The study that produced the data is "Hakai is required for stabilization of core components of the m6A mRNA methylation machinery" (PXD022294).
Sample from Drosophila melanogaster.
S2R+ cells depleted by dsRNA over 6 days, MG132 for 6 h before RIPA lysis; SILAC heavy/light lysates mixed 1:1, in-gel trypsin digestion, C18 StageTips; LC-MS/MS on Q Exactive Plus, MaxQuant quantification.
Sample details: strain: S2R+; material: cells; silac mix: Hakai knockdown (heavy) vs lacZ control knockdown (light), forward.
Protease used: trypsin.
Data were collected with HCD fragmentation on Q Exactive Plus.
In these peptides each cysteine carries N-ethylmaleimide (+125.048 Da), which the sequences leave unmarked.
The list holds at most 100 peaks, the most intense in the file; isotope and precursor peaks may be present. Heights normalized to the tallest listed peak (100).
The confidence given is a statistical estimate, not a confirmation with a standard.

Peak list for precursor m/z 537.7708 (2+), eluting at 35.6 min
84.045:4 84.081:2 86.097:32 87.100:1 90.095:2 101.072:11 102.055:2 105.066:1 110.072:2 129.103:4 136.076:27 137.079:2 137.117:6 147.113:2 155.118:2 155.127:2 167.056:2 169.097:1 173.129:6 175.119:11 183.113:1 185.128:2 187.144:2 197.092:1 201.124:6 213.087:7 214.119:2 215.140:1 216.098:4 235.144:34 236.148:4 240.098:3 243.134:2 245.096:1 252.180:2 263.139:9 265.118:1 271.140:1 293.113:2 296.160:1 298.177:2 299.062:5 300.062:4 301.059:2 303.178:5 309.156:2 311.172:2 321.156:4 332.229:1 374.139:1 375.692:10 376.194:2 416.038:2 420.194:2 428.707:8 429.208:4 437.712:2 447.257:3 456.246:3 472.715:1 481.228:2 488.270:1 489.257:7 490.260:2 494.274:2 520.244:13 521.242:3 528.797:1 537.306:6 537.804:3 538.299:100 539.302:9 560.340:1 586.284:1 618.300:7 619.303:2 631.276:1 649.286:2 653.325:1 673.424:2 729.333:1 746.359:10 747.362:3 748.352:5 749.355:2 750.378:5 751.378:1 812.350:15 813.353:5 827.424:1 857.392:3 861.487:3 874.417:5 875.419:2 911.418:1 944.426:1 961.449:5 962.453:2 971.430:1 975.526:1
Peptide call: LSQQEWQR
Match confidence: 0.99
Mods: none
Precursor mass error: +1.5 ppm
Intensity explained: 29%
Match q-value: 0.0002
Source protein: Hyrax (hyx, Q9VHI1)
Residues: 444-451
Peak identities:
| m/z | ion |
|---|---|
| 86.097 | immonium L/I |
| 175.119 | y1 |
| 101.072 | immonium Q |
| 746.359 | y5 |
| 428.707 | y6-H2O 2+ |
| 618.300 | y4 |
| 489.257 | y3 |
| 173.129 | a2 |
| 201.124 | b2 |
| 961.449 | y7 |
| 874.417 | y6 |
| 303.178 | y2 |
| 429.208 | y6-H2O 2+ M+1 |
| 84.045 | immonium E-H2O |
| 747.362 | y5 M+1 |
| 857.392 | y6-NH3 |
| 437.712 | y6 2+ |
| 962.453 | y7 M+1 |
| 311.172 | b3-H2O |
| 619.303 | y4 M+1 |
| 875.419 | y6 M+1 |
| 102.055 | immonium E |
| 481.228 | y7 2+ |
| 490.260 | y3 M+1 |
| 472.715 | y7-NH3 2+ |
| 729.333 | y5-NH3 |
| 87.100 | immonium L/I M+1 |
| 944.426 | y7-NH3 |
| 183.113 | b2-H2O |
| 586.284 | b5 |